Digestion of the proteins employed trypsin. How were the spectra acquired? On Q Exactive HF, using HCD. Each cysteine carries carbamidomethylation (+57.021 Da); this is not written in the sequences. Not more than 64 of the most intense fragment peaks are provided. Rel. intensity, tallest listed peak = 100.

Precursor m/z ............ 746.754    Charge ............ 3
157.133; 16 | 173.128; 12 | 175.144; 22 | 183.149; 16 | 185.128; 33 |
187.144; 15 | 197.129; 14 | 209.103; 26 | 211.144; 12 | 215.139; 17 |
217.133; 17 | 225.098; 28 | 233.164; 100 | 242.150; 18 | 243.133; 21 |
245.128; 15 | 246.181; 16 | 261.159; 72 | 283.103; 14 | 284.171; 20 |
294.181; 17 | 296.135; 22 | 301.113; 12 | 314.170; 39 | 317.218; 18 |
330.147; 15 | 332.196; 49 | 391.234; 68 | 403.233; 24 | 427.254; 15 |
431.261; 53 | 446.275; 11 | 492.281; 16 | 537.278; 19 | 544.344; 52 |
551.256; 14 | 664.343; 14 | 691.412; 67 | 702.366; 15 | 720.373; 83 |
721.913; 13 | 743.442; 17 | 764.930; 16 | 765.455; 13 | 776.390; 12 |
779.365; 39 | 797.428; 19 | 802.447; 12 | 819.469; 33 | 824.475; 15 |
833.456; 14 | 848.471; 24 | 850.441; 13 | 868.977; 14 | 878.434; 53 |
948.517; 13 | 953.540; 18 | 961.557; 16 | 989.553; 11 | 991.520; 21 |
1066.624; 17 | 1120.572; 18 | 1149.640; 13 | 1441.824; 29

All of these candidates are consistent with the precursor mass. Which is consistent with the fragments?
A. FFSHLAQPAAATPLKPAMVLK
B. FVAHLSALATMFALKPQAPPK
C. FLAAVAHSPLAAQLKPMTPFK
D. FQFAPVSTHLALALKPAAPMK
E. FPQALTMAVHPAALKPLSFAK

(C)

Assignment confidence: 99%
Fragment matches:
y2	294.181
y3	391.234
y4	492.281
y6	720.373
y7	848.471
y8	961.557
y13	1441.824
y14 2+	764.930
y15 2+	833.456
y16 2+	868.977
y19 2+	989.553
b2	261.159
b3	332.196
b4	403.233
b8	797.428
b12	1149.640
y6-H2O	702.366
a2	233.164
internal-AAV	242.150
internal-AHS	296.135
internal-PMT	330.147